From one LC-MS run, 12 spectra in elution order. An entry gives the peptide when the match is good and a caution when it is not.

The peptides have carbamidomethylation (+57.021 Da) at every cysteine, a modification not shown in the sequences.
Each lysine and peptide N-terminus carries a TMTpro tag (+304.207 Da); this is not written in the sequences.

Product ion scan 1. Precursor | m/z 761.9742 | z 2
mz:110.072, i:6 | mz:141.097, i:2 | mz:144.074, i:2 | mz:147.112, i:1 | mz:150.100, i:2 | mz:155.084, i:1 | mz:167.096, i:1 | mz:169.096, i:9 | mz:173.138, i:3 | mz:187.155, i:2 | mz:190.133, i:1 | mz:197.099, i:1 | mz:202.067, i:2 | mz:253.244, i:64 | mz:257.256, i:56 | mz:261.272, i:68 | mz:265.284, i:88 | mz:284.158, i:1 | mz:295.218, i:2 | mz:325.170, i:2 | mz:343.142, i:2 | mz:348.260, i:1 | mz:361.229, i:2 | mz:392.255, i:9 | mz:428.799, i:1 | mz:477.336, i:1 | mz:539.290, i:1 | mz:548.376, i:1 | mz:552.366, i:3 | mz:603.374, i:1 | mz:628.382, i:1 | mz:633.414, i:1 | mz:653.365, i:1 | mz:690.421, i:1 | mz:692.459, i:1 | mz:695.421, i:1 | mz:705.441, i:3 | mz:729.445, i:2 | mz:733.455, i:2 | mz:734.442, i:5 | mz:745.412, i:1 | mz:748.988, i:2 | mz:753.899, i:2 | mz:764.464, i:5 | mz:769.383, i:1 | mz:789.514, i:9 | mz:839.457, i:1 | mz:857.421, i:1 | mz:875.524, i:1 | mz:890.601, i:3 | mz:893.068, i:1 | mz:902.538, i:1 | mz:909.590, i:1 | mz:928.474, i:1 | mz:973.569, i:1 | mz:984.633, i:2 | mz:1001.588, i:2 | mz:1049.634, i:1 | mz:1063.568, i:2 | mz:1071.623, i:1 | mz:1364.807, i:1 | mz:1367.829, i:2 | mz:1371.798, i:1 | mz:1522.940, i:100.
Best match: SLGATPAAVK
Est. probability: 0.45
Neutral mass: 1521.934 Da
Fragment annotation: 392.255 -> b1, 477.336 -> a2, 692.459 -> y4, 734.442 -> b5, 789.514 -> y5, 902.538 -> b7, 973.569 -> b8, 1001.588 -> y8-NH3

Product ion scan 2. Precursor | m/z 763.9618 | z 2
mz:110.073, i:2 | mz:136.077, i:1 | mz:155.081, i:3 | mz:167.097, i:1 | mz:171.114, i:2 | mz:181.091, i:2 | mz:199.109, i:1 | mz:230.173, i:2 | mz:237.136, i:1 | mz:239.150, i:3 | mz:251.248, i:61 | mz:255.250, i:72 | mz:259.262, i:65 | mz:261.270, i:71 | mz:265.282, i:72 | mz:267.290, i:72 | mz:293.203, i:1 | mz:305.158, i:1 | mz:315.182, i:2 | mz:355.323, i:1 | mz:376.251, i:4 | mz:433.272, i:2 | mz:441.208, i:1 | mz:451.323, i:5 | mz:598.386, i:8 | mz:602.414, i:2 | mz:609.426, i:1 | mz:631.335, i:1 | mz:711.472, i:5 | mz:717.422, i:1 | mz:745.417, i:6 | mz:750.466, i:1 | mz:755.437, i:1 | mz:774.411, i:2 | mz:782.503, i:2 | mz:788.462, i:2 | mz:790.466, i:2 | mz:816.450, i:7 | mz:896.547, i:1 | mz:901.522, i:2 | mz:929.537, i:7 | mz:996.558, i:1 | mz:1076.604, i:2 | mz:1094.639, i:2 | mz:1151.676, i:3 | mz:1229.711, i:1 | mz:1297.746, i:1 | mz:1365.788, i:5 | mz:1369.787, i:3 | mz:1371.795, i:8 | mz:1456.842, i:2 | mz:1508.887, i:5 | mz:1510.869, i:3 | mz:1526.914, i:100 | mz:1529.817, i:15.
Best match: AGPTNAIFK
Est. probability: 0.90
Modifications: only the fixed ones
Mass error: -1.5 ppm
Neutral mass: 1525.909 Da
Fragment annotation: 376.251 -> b1, 433.272 -> b2, 451.323 -> y1, 598.386 -> y2, 711.472 -> y3, 717.422 -> a5, 745.417 -> b5, 755.437 -> parent-NH3^2, 782.503 -> y4, 788.462 -> a6, 816.450 -> b6, 896.547 -> y5, 929.537 -> b7, 1076.604 -> b8, 1094.639 -> y7, 1151.676 -> y8, 1526.914 -> parent

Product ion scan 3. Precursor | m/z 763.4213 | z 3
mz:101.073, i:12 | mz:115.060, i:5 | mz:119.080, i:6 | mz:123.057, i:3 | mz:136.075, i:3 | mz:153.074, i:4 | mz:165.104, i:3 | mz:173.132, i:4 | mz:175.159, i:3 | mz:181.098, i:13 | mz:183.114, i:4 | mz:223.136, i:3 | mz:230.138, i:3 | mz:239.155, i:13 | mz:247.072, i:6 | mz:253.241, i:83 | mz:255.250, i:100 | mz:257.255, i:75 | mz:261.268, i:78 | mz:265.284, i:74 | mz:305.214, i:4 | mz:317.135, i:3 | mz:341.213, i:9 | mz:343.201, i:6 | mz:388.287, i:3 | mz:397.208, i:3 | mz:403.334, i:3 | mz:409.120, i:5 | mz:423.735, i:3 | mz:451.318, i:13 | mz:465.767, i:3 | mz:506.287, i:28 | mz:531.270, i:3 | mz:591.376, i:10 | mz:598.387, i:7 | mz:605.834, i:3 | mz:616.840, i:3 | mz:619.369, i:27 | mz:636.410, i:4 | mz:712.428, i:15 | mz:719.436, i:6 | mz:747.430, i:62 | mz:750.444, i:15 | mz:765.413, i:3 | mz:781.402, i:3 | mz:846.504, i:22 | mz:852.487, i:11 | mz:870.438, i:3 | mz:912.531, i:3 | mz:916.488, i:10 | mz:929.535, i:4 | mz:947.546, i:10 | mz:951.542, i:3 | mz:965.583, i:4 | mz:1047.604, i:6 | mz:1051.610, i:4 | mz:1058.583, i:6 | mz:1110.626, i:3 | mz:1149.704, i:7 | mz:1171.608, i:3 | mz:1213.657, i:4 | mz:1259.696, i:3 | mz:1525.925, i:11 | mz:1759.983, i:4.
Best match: SNLQVTQPTVGM[Oxidation]NFK
Est. probability: 0.99
Modifications: oxidation on M12
Mass error: -3.1 ppm
Neutral mass: 2287.242 Da
Fragment annotation: 305.214 -> whole tag, 451.318 -> y1, 506.287 -> b2, 591.376 -> a3, 598.387 -> y2, 619.369 -> b3, 712.428 -> y3, 719.436 -> a4, 747.430 -> b4, 846.504 -> b5, 852.487 -> y5-CH4SO, 916.488 -> y5, 929.535 -> b6-H2O, 947.546 -> b6, 1058.583 -> b7-NH3, 1213.657 -> y8

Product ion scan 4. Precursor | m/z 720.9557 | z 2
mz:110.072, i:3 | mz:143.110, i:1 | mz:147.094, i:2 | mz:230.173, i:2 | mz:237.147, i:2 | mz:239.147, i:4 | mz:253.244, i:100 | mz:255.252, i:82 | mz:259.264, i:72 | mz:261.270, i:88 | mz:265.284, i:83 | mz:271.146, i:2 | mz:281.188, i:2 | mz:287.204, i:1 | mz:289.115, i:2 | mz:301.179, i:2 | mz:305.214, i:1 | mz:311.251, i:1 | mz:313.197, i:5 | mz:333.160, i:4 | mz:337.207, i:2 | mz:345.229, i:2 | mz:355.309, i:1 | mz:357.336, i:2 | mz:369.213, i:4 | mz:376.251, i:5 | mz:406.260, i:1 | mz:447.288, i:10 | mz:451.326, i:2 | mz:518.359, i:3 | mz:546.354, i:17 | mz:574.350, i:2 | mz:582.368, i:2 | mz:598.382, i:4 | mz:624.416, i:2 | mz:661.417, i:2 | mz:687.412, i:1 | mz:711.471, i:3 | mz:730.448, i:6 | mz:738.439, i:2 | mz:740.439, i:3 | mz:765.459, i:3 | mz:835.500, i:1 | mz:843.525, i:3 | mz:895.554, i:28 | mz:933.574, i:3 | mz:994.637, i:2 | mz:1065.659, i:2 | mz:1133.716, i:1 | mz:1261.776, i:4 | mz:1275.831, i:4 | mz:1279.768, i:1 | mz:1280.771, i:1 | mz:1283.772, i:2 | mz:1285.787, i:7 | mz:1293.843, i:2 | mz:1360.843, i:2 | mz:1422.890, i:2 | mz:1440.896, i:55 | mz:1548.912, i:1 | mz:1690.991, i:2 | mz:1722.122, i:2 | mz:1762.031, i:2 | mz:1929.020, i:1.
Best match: AAVPSIKF
Est. probability: 0.80
Neutral mass: 1439.897 Da
Fragment annotation: 305.214 -> whole tag, 376.251 -> b1, 447.288 -> b2, 518.359 -> a3, 546.354 -> b3, 598.382 -> y2, 711.471 -> y3, 730.448 -> b5, 843.525 -> b6, 895.554 -> y5, 994.637 -> y6, 1065.659 -> y7, 1275.831 -> b7, 1440.896 -> parent

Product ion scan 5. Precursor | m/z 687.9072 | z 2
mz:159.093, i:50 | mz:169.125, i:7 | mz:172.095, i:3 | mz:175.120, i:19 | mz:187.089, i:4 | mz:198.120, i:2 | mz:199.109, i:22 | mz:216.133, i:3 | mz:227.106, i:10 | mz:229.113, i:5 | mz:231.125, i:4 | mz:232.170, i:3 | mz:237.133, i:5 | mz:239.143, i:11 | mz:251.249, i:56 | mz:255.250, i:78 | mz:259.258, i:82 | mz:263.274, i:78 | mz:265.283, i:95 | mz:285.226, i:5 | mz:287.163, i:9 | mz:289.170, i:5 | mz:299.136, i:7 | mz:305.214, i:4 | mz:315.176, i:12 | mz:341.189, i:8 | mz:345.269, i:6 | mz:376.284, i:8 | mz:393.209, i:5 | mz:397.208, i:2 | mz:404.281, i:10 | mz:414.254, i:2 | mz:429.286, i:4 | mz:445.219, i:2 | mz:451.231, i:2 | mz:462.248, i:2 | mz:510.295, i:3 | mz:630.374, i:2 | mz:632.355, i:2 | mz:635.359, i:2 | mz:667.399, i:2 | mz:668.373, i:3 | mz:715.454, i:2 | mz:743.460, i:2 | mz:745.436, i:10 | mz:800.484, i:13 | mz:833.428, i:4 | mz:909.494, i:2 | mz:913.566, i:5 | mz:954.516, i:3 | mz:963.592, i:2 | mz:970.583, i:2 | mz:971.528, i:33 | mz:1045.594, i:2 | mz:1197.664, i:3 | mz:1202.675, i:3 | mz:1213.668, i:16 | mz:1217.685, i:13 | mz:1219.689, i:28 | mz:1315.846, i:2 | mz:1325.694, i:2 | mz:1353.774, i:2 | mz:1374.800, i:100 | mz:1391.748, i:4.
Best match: VPELGLWTR
Est. probability: 0.75
Neutral mass: 1373.800 Da
Fragment annotation: 159.093 -> W immonium, 175.120 -> y1, 305.214 -> whole tag, 376.284 -> a1, 404.281 -> b1, 445.219 -> y3-NH3, 462.248 -> y3, 630.374 -> b3, 632.355 -> y5, 743.460 -> b4, 745.436 -> y6, 800.484 -> b5, 913.566 -> b6, 954.516 -> y8-NH3, 971.528 -> y8, 1374.800 -> parent

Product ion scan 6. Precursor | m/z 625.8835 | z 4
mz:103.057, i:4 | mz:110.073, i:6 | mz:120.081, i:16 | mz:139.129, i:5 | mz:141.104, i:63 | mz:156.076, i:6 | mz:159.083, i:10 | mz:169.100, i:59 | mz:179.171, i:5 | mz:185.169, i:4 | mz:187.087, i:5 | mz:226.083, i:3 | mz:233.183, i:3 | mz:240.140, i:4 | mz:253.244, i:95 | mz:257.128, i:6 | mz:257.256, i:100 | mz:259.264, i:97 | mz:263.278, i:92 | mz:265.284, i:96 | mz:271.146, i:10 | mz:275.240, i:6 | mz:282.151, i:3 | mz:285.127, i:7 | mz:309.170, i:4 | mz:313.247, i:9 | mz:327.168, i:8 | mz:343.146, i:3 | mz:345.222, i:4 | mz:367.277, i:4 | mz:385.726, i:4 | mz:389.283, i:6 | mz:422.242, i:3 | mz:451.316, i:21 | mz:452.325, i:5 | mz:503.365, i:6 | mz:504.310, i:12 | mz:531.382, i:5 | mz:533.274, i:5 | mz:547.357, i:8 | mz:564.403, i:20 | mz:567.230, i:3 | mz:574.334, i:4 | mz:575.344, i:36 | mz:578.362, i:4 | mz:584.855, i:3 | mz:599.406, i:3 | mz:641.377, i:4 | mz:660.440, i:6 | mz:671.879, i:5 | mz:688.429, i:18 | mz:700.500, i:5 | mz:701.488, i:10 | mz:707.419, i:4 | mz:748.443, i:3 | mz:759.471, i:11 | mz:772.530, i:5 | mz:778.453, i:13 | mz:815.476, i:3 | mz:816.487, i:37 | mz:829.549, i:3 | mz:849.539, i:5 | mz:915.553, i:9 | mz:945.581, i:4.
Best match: AAGAIAGVPAASLVTPADVIK
Est. probability: 0.90
Modifications: only the fixed ones
Mass error: +5.1 ppm
Neutral mass: 2499.505 Da
Fragment annotation: 451.316 -> y1, 504.310 -> b3, 564.403 -> y2, 575.344 -> b4, 688.429 -> b5, 759.471 -> b6, 816.487 -> b7, 849.539 -> y5, 915.553 -> b8

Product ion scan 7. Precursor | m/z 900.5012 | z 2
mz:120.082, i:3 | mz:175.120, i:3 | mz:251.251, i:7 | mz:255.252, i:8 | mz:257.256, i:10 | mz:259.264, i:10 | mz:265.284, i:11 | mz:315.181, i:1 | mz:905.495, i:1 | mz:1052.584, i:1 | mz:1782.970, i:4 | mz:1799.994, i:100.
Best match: STANNLFALELFR
Est. probability: 0.90
Modifications: only the fixed ones
Mass error: -1.3 ppm
Protein: Leukocyte elastase inhibitor (Serpinb1, G3GWX6)
Neutral mass: 1798.988 Da
Fragment annotation: 120.082 -> F immonium, 175.120 -> y1, 905.495 -> b6, 1052.584 -> b7, 1799.994 -> parent

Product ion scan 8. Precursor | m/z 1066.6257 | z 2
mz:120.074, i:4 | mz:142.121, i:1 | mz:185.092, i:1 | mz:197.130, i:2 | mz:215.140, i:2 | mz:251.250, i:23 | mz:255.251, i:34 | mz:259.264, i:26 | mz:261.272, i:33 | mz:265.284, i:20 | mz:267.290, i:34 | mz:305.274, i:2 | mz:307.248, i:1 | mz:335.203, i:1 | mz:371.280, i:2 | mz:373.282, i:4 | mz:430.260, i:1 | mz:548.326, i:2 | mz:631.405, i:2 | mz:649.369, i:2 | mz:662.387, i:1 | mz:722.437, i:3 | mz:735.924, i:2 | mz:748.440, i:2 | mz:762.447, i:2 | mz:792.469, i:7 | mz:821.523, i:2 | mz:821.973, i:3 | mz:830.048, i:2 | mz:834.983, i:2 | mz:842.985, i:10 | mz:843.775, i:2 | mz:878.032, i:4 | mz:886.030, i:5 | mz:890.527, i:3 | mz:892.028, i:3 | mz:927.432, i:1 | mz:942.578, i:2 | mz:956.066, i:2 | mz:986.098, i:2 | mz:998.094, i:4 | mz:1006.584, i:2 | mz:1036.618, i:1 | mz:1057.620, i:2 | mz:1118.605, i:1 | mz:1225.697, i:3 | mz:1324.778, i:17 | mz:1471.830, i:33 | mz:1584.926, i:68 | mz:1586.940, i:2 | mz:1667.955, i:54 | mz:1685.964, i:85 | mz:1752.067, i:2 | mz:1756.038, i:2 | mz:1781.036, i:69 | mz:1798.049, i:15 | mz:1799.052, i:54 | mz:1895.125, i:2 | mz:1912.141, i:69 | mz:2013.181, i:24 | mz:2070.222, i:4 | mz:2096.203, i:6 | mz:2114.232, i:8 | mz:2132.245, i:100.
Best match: KGTDTNVFITILTT
Est. probability: 0.99
Modifications: only the fixed ones
Mass error: -0.8 ppm
Neutral mass: 2131.237 Da
Fragment annotation: 215.140 -> internal IT, 548.326 -> y5, 834.983 -> b10-NH3^2, 998.094 -> b13-H2O^2, 1057.620 -> parent-H2O^2, 1225.697 -> b6, 1324.778 -> b7, 1471.830 -> b8, 1584.926 -> b9, 1667.955 -> b10-H2O, 1685.964 -> b10, 1781.036 -> b11-H2O, 1799.052 -> b11, 1895.125 -> b12-NH3, 1912.141 -> b12, 2013.181 -> b13, 2132.245 -> parent

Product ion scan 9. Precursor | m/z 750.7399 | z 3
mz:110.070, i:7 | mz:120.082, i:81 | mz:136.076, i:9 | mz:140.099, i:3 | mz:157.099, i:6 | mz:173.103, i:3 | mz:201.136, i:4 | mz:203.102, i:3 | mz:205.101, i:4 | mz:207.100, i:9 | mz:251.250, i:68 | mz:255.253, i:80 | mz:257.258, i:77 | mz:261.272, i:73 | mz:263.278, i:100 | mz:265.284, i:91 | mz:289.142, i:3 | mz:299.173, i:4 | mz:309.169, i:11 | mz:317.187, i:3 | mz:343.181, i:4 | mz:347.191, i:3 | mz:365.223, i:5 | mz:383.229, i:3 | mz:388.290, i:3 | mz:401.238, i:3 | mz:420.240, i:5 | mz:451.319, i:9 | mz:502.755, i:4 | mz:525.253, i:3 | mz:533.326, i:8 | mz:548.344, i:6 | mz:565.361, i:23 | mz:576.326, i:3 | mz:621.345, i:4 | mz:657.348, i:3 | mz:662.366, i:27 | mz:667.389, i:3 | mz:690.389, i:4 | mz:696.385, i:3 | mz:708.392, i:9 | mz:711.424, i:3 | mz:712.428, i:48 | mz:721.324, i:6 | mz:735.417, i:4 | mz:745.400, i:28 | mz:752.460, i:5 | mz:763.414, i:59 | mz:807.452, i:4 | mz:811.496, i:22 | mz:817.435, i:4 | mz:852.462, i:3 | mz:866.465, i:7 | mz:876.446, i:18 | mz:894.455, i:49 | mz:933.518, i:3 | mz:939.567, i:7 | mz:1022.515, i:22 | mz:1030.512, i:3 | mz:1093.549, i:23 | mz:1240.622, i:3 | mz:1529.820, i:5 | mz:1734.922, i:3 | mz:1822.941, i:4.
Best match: DLETMQAFAQVFNK
Est. probability: 0.99
Modifications: only the fixed ones
Mass error: -1.4 ppm
Neutral mass: 2249.198 Da
Fragment annotation: 120.082 -> F immonium, 299.173 -> internal AQV, 420.240 -> b1, 451.319 -> y1, 533.326 -> b2, 565.361 -> y2, 662.366 -> b3, 712.428 -> y3, 735.417 -> a4, 745.400 -> b4-H2O, 763.414 -> b4, 811.496 -> y4, 866.465 -> a5, 876.446 -> b5-H2O, 894.455 -> b5, 1022.515 -> b6, 1093.549 -> b7, 1240.622 -> b8

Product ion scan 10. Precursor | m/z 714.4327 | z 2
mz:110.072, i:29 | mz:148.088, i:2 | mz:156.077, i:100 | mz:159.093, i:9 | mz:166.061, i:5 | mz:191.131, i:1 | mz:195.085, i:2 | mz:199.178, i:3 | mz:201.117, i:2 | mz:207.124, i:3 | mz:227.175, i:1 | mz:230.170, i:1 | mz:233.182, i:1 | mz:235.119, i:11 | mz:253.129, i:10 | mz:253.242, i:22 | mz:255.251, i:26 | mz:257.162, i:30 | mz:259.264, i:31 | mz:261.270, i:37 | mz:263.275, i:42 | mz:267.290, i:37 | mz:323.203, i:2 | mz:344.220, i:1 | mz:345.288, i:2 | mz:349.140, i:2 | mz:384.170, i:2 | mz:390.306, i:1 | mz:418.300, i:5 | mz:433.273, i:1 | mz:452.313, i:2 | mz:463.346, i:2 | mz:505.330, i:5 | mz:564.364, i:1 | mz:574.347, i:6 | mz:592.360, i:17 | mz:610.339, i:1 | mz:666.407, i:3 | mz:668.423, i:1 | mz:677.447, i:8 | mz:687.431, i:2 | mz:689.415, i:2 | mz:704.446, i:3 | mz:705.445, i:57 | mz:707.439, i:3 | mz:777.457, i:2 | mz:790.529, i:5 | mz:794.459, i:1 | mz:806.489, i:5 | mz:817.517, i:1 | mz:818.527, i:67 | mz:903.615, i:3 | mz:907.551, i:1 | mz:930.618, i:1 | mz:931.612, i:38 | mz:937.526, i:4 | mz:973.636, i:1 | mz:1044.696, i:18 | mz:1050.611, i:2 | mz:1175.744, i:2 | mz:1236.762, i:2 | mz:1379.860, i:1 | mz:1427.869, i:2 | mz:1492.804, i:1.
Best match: LSSLIILMPH
Est. probability: 0.99
Modifications: only the fixed ones
Mass error: -2.4 ppm
Neutral mass: 1426.851 Da
Fragment annotation: 110.072 -> H immonium, 156.077 -> y1, 199.178 -> internal LI-CO, 227.175 -> internal LI, 235.119 -> y2-H2O, 253.129 -> y2, 384.170 -> y3, 390.306 -> a1, 418.300 -> b1, 505.330 -> b2, 564.364 -> a3, 574.347 -> b3-H2O, 592.360 -> b3, 610.339 -> y5, 677.447 -> a4, 687.431 -> b4-H2O, 705.445 -> b4, 790.529 -> a5, 818.527 -> b5, 903.615 -> a6, 931.612 -> b6, 1044.696 -> b7, 1175.744 -> b8

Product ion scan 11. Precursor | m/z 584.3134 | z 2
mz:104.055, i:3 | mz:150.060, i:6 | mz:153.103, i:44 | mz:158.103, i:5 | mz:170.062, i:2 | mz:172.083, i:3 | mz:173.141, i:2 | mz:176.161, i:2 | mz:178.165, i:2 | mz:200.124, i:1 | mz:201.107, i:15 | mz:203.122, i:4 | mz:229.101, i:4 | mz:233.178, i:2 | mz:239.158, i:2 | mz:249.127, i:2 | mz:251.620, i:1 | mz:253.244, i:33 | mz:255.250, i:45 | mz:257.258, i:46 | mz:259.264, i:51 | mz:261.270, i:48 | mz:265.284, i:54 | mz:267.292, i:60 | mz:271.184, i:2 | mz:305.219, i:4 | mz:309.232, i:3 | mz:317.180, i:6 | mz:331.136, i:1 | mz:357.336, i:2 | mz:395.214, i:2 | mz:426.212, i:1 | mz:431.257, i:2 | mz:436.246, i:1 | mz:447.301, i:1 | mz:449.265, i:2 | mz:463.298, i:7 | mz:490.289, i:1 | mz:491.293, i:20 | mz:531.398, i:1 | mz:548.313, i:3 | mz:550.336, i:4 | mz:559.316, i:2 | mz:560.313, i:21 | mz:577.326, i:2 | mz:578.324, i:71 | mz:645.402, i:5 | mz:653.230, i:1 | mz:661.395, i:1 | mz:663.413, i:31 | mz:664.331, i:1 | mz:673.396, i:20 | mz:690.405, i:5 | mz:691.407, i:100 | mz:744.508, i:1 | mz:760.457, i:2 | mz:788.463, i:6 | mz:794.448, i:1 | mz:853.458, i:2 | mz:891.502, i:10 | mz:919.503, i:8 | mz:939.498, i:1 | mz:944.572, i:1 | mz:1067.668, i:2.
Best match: WSLPMVM
Est. probability: 0.98
Modifications: only the fixed ones
Mass error: -2.6 ppm
Neutral mass: 1166.612 Da
Fragment annotation: 104.055 -> M immonium, 150.060 -> y1, 249.127 -> y2, 463.298 -> a1, 491.293 -> b1, 550.336 -> a2, 560.313 -> b2-H2O, 578.324 -> b2, 663.413 -> a3, 673.396 -> b3-H2O, 691.407 -> b3, 788.463 -> b4, 891.502 -> a5, 919.503 -> b5

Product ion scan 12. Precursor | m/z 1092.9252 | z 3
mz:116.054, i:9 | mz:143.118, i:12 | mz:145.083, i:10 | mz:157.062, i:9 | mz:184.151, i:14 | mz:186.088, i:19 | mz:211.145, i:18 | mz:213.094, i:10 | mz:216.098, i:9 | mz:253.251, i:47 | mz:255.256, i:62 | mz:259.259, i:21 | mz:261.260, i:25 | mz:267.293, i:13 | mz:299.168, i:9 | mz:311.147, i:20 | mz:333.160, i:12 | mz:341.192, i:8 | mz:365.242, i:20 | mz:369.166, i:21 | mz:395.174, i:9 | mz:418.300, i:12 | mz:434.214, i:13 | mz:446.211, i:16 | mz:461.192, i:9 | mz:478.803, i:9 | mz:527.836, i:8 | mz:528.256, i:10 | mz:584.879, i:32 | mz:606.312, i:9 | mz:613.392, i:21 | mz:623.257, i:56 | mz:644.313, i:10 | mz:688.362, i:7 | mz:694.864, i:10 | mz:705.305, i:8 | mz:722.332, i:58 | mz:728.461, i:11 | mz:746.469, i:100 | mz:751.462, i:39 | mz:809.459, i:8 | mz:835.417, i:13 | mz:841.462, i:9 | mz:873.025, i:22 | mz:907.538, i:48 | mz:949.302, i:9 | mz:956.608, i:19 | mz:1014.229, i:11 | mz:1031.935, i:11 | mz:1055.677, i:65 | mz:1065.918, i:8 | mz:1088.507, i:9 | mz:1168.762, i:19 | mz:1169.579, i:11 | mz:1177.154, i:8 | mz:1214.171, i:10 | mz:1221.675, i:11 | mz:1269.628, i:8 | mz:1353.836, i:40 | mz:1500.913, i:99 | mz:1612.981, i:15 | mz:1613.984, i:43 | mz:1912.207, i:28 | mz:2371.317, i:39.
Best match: IQSIPLVIGQFLEAVDQNTAIVGSTTGSN
Est. probability: 0.90
Modifications: only the fixed ones
Mass error: -1.1 ppm
Neutral mass: 3275.754 Da
Fragment annotation: 186.088 -> internal GQ, 211.145 -> internal IP, 216.098 -> internal QS, 418.300 -> b1, 461.192 -> y5-H2O, 623.257 -> y7, 705.305 -> y8-NH3, 722.332 -> y8, 728.461 -> b4-H2O, 746.469 -> b4, 835.417 -> y9, 956.608 -> b6, 1055.677 -> b7, 1168.762 -> b8, 1353.836 -> b10, 1500.913 -> b11, 1613.984 -> b12, 2371.317 -> b19

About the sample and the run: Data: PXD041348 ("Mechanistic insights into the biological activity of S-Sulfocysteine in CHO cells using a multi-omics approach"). Sampled organism(s): Cricetulus griseus. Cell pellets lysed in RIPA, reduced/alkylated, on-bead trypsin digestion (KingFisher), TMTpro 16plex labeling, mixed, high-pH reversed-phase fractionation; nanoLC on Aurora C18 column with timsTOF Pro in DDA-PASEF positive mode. Experimental condition: run type: fraction series; strain: CHO-K1 GS; material: cells; extract: tryptic peptides, high pH reversed-phase fraction; fraction: fraction 4. The digestion used trypsin. Instrument | timsTOF Pro.